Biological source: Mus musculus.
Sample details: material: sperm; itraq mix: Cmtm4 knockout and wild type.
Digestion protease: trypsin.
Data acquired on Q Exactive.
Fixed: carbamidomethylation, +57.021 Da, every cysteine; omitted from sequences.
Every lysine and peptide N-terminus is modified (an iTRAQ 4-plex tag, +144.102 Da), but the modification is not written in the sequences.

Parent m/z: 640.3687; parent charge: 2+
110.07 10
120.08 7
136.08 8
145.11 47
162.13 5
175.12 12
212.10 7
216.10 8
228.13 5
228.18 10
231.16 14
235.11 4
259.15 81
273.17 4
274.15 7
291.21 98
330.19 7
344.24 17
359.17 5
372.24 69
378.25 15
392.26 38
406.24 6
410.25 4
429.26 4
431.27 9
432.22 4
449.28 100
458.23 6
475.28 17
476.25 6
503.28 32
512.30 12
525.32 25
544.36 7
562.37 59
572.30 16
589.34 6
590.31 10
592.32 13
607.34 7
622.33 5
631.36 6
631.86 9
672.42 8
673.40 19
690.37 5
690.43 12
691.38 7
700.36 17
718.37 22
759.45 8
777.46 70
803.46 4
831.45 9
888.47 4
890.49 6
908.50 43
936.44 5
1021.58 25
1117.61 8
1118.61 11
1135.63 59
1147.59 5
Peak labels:
449.28	y3
291.21	y1
259.15	b1
777.46	y6
372.24	b2
562.37	y4
145.11	tag ion
908.50	y7
392.26	y2
503.28	b3
1021.58	y8
718.37	b5
673.40	y5-NH3
475.28	a3
344.24	a2
700.36	b5-H2O
572.30	b4-H2O
231.16	a1
690.43	y5
590.31	b4
831.45	b6
631.86	parent-NH3++
431.27	y3-H2O
759.45	y6-H2O
672.42	y5-H2O
216.10	int. SQ
544.36	y4-H2O
631.36	parent-H2O++
890.49	y7-H2O
690.37	a5
803.46	a6
888.47	b7
Sequence: NLMSQLGTK
Assignment confidence: near certain
Could also be: none close
Modified residues: only the fixed ones
Precursor mass error: +1.5 ppm
Share of listed intensity explained: 75%
Backbone bonds with an ion: 8 of 8
Source protein: Syntaxin-12 (Stx12, Q9ER00)
Protein's organism: Mus musculus
Residues whose order the peaks leave open: none